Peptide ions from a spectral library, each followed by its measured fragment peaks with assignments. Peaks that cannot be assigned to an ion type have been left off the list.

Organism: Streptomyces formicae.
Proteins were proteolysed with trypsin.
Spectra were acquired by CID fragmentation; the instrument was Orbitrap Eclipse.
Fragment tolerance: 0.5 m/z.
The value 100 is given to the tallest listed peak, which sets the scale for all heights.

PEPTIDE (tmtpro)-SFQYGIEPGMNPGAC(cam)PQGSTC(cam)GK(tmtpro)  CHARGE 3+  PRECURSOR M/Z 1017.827
(508.29 4) y2,(569.79 16) y8^2,(650.02 20) y9^2
(668.36 9) y3,(762.37 78) y12^2,(769.35 5) y4
(819.83 18) y13^2,(830.34 4) b4,(856.41 5) y5
(870.43 3) b5-17,(887.54 4) b5,(913.48 17) y6
(914.41 6) y6 M+1,(962.37 88) y16^2,(1000.45 38) b6
(1001.52 18) b6 M+1,(1111.92 8) y19^2,(1129.57 100) b7
(1130.54 61) b7 M+1,(1138.54 29) y8,(1139.55 22) y8 M+1
(1298.58 14) y9,(1299.54 10) y9 M+1,(1414.66 15) b10
(1415.71 14) b10 M+1,(1523.67 9) y12,(1524.67 10) y12 M+1
(1528.70 50) b11,(1529.72 50) b11 M+1,(1637.72 3) y13
(1753.78 4) b14,(1913.79 5) b15,(1914.79 7) b15 M+1
Confidence: 0.99

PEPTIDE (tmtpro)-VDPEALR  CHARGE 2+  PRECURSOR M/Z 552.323
(175.13 1) y1,(359.21 7) y3,(404.28 2) b1
(519.31 89) b2,(520.19 3) b2 M+1,(543.27 3) p-18^2
(585.37 100) y5,(586.33 5) y5 M+1,(745.41 7) b4
(816.42 2) b5,(929.51 3) b6
Confidence: 0.98

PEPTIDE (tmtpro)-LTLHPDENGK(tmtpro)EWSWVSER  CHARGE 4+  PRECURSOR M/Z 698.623
(385.24 18) b4^2,(391.18 4) y3,(418.27 5) b1
(490.22 4) y4,(491.22 10) b6^2 or a2,(501.30 3) b2-18
(519.28 9) b2,(614.43 9) b3-18,(615.15 19) b11^3
(632.42 38) b3,(633.40 5) b3 M+1,(675.14 100) y14^3
(763.34 10) y6,(769.54 40) b4,(770.50 8) b4 M+1
(784.37 5) y10^2,(873.44 13) b17^3,(906.42 13) y12^2
(949.46 10) y7,(950.40 3) y7 M+1,(1011.98 87) y14^2
(1078.50 6) y8
Confidence: 0.99